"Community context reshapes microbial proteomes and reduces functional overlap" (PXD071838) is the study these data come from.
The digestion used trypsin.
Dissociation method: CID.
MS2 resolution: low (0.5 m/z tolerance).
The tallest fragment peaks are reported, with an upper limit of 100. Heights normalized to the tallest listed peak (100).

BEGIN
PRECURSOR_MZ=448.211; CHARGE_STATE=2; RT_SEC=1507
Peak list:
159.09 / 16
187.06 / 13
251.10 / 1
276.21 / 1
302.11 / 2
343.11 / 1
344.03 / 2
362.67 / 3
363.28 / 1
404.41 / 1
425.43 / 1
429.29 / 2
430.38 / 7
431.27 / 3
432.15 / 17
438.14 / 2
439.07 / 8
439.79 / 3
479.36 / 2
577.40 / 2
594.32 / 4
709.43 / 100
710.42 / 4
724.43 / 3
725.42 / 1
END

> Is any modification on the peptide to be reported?
None.

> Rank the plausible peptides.
SVDDFNAK - 99%

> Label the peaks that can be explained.
159.09 -> a2+, 187.06 -> b2+, 439.07 -> prec-H2O++, 479.36 -> y4+, 594.32 -> y5+, 709.43 -> y6+, 710.42 -> y6+ iso1